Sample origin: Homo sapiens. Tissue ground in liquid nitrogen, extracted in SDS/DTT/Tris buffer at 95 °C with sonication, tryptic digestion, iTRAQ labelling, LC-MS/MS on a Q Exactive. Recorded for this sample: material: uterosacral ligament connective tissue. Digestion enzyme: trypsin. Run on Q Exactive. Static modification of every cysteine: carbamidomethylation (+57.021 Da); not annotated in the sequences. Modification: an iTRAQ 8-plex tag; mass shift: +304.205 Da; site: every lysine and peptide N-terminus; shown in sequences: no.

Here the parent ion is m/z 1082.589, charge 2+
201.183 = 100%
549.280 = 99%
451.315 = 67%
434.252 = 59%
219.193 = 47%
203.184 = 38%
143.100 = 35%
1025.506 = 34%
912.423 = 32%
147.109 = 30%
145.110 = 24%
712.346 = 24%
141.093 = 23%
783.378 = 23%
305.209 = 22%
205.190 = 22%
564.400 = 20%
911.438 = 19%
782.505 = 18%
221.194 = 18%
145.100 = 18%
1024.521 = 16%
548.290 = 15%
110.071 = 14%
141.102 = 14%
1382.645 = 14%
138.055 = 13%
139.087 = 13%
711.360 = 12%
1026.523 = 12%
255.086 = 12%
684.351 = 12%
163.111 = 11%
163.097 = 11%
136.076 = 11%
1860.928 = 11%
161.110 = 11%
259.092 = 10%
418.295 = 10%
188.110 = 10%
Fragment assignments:
136.076: immonium Y
305.209: intact tag
434.252: b1
451.315: y1
549.280: b2
564.400: y2
684.351: a3
712.346: b3
782.505: y4
783.378: b4
912.423: b5
1025.506: b6
1382.645: b9
Best candidate: EN(+0.98)YAELLEDAFLK (0.98)
Calculated monoisotopic mass: 2163.1561 Da
Intensity explained: 43%
Species: Homo sapiens
Observed mass: 2163.163 Da
Residues the ladder does not order: L7-D9, A10-F11